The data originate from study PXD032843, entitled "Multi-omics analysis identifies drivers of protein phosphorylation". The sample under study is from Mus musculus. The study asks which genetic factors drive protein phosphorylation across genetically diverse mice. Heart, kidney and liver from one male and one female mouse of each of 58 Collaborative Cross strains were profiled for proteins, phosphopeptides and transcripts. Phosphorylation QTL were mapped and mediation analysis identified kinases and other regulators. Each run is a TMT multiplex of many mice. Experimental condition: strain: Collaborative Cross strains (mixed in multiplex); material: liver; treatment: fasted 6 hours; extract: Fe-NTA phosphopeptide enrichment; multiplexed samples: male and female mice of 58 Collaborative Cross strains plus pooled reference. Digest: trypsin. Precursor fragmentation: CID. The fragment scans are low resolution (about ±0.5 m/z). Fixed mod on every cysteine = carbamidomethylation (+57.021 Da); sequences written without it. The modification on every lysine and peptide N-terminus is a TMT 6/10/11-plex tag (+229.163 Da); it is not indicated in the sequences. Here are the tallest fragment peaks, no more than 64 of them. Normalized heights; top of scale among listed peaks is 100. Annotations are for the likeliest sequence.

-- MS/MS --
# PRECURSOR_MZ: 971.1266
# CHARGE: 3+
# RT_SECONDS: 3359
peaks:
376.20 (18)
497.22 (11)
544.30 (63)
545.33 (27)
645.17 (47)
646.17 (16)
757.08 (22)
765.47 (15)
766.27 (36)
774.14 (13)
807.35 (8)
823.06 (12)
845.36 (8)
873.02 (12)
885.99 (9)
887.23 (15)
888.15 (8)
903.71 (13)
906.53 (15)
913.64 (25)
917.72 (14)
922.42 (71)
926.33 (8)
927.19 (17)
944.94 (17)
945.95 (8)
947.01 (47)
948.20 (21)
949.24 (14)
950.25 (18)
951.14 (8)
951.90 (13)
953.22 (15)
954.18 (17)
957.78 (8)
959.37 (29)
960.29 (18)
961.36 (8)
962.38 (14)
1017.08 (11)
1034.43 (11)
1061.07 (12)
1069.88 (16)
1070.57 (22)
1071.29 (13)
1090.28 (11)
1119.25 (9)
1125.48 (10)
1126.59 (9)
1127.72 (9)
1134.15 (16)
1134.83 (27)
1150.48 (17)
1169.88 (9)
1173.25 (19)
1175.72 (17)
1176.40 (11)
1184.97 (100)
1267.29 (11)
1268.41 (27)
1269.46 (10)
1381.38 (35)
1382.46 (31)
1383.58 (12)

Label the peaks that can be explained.
1184.97 (b21^2), 544.30 (y3), 645.17 (y4), 766.27 (y12^2), 1381.38 (b12), 1382.46 (b12 13C), 1268.41 (b23^2), 545.33 (y3 13C), 960.29 (y7), 376.20 (y1), 927.19 (b17-98^2), 646.17 (y4 13C), 887.23 (y15^2), 774.14 (y5), 1267.29 (b11), 497.22 (b3-98), 845.36 (y6), 961.36 (y7 13C)

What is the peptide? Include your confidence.
  ALT(ph)PDSASSGANPESQEDAETPAK	high, 85%
  ALTPDS(ph)ASSGANPESQEDAETPAK	very low, 5%
Same sequence; the site is what is uncertain.

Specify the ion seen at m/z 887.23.
You are looking at y15^2 at m/z 887.23, which corresponds to the last 15 residues (GANPESQEDAETPAK), charge 2+.

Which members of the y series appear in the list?
y1, y3, y4, y5, y6, y7, y12 and y15.

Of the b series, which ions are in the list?
b11, b12, b21 and b23.